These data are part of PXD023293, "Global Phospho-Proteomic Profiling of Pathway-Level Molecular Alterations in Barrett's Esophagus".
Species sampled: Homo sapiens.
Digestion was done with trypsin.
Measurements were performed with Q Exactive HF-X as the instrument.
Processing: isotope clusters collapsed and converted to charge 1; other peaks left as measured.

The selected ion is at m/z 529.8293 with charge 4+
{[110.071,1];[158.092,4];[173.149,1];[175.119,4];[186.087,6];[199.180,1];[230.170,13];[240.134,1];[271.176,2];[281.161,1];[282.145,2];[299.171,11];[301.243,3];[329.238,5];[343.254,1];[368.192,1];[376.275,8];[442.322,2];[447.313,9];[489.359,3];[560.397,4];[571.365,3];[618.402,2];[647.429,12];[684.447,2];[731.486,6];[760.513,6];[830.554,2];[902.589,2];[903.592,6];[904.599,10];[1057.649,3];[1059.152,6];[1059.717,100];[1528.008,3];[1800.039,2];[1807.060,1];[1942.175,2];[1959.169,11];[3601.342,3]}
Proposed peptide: [TMT6plex]-LILK[TMT6plex]K[TMT6plex]EDELGDR [75%]; else [TMT6plex]-VFVGDHAGK[TMT6plex]VSAIK[TMT6plex] as its M+1 isotope [10%]
More than one sequence is compatible with the scan.
Annotation (best match):
158.092	y1-NH3
175.119	y1
230.170	whole tag
343.254	b1
1528.008	b7
1942.175	b11